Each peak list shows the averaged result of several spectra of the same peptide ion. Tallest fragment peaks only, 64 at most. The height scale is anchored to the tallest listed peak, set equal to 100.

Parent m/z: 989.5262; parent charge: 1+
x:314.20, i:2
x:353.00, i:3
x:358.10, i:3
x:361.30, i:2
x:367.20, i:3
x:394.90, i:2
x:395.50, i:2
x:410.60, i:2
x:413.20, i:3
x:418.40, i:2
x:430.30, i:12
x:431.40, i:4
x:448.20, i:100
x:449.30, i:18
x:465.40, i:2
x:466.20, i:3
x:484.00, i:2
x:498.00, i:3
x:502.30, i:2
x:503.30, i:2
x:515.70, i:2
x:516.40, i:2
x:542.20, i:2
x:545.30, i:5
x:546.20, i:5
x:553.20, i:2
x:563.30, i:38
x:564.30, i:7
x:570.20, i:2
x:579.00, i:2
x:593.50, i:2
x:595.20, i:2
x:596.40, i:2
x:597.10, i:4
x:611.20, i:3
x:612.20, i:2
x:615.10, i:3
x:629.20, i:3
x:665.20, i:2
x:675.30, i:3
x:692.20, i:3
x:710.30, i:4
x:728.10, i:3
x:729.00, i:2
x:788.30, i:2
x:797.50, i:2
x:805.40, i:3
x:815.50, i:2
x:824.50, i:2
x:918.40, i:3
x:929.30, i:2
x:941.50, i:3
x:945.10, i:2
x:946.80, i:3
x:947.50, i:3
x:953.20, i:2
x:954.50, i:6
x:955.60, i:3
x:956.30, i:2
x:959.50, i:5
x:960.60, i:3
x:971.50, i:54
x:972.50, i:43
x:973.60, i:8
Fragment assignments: 430.30 [y4-H2O] | 431.40 [y4-H2O 13C] | 448.20 [y4] | 449.30 [y4 13C] | 563.30 [y5] | 564.30 [y5 13C] | 971.50 [prec-H2O]
Ranking:
1. ALIEDSVSR: near certain
Modifications: none; Matched intensity: 54%; Bond coverage: 2 of 8; Taxon: Escherichia coli

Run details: Organism: Escherichia coli. The method of fragmentation was CID. Expect fragment mass errors of up to 0.5 m/z.